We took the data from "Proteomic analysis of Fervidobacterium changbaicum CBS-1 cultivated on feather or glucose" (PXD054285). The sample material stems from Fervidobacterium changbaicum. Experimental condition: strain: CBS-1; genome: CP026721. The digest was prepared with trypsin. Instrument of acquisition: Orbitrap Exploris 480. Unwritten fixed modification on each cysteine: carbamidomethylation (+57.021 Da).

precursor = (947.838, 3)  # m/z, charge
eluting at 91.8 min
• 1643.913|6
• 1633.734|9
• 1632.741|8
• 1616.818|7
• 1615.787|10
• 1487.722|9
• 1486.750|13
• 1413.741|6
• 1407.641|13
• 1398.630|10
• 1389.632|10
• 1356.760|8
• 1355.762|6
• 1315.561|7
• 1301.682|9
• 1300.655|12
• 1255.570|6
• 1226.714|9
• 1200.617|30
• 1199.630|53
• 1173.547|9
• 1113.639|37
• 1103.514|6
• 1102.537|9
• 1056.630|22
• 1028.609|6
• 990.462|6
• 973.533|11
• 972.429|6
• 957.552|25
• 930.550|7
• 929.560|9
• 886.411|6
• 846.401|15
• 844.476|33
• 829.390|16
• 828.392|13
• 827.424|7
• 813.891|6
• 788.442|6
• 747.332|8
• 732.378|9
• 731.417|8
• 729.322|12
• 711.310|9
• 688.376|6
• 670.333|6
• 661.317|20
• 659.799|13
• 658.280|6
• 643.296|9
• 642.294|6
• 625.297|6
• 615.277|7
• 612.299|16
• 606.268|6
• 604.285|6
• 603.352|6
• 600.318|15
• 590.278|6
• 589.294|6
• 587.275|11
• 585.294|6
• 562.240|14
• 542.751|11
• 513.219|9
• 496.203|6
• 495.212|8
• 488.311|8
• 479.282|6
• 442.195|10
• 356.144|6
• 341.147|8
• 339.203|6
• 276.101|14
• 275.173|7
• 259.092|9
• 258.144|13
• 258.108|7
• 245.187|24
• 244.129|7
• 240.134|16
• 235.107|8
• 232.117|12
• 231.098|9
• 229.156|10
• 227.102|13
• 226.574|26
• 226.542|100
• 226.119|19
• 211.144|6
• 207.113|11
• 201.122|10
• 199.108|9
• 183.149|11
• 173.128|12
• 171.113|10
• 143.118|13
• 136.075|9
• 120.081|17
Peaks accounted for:
F immonium: 120.081
y(2)-NH3: 258.144
y(2): 275.173
internal PEE: 356.144
b(9)++: 479.282
y(10)++: 600.318
y(5): 603.352
b(6): 688.376
y(6): 731.417
b(8): 844.476
a(9): 929.560
b(9): 957.552
y(8): 973.533
b(10): 1056.630
b(11): 1113.639
y(10): 1199.630
b(12): 1226.714
y(11): 1300.655
b(13): 1355.762
b(13) isotope: 1356.760
y(13): 1486.750
y(14): 1615.787
Potential peptides:
#1 LRFGDVVGIVGIEGETPEELQTNIQK 0.99
Molecular formula: C125H205N33O42 | Calculated monoisotopic mass: 2840.4920 Da | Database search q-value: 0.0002 | Protein match: M42 family peptidase (CBS1_07220, A0AAE5XCM4) | Residues: 96-121 | Species: Fervidobacterium changbaicum | Observed mass: 2840.492 Da | Residues whose order the peaks leave open: L1-V6, V7-G8, G14-E15, P17-E18, E19-L20, T22-I24, Q25-K26